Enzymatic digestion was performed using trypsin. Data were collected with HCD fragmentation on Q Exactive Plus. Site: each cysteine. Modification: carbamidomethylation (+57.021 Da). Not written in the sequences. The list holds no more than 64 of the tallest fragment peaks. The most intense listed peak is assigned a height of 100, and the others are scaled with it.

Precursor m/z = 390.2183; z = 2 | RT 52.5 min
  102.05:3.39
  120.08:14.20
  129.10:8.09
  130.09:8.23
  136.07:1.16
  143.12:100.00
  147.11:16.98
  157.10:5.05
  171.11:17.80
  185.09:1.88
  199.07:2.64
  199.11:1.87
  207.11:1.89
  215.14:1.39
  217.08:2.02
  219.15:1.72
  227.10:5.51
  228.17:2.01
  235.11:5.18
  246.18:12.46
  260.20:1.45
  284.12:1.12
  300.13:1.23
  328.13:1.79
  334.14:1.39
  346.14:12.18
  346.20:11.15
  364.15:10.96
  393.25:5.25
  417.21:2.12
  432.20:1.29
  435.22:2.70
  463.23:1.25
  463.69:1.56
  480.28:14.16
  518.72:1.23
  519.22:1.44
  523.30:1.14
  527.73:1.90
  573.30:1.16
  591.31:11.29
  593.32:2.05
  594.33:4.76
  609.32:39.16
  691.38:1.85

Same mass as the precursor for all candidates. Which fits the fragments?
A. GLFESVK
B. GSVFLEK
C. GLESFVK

C fits best. Matched b and y ion counts: 4 for A, 1 for B and 6 for C.

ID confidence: 0.98
Marked peaks: 147.11: y1 | 246.18: y2 | 393.25: y3 | 480.28: y4 | 609.32: y5 | 171.11: b2 | 129.10: y1-H2O | 130.09: y1-NH3 | 228.17: y2-H2O | 591.31: y5-H2O | 143.12: a2 | 199.07: int ES-H2O | 207.11: int SF-CO | 217.08: int ES | 235.11: int SF | 346.14: int ESF-H2O | 364.15: int ESF | 102.05: immonium E | 120.08: immonium F